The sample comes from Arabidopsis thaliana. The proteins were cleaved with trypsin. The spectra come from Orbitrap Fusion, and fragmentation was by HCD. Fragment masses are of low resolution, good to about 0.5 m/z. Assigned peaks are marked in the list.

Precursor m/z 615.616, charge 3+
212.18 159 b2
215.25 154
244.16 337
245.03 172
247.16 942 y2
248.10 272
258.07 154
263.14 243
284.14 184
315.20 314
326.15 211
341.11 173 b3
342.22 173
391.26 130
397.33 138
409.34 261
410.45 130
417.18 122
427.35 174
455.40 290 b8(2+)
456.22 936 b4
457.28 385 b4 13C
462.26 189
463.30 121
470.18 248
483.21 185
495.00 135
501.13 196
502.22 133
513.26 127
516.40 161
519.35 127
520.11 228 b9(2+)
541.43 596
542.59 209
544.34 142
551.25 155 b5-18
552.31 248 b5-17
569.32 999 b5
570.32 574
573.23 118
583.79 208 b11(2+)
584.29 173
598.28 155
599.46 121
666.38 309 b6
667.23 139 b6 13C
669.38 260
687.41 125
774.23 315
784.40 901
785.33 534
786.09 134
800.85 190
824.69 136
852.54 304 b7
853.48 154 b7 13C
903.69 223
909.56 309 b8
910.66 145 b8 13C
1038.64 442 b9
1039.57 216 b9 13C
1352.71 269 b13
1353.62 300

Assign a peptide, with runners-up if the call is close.
NPEDIPWGEAGADFVVE (prob. 0.99)

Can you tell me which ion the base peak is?
Ion b5 is the peak at m/z 569.32: the first 5 residues (NPEDI), charge 1+.

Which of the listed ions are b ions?
b2, b3, b4, b5, b6, b7, b8, b9, b11 and b13.

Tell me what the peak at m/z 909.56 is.
m/z 909.56 is identified as b8, representing the first 8 residues (NPEDIPWG), charge 1+.

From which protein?
Glyceraldehyde-3-phosphate dehydrogenase GAPC2, cytosolic (GAPC2, Q9FX54), residues 85 to 101; number of other genes with the same peptide: 1.